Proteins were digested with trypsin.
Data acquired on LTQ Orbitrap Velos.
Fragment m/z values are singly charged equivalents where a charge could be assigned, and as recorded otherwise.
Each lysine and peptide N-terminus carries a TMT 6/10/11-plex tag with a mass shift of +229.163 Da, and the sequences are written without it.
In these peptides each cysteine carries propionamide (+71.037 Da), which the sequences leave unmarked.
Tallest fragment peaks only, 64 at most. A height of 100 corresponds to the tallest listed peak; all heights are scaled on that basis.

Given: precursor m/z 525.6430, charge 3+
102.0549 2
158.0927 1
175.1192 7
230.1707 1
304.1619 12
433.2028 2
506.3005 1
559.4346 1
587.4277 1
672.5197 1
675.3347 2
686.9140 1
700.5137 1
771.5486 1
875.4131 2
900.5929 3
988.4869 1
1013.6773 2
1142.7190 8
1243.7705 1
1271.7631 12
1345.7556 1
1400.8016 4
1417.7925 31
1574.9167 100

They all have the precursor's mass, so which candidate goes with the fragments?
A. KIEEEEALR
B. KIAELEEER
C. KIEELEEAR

Answer: B

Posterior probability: 0.99
Fragment annotation:
m/z 1574.9167: parent+
m/z 1271.7631: b7+
m/z 304.1619: y2+
m/z 1142.7190: b6+
m/z 175.1192: y1+
m/z 1400.8016: b8+
m/z 900.5929: b4+
m/z 1013.6773: b5+
m/z 433.2028: y3+
m/z 875.4131: y7+
m/z 102.0549: Imm-E
m/z 675.3347: y5+
m/z 230.1707: whole tag
m/z 672.5197: a2+
m/z 158.0927: y1-NH3+
m/z 1243.7705: a7+
m/z 587.4277: b1+
m/z 700.5137: b2+
m/z 771.5486: b3+
m/z 988.4869: y8+
m/z 559.4346: a1+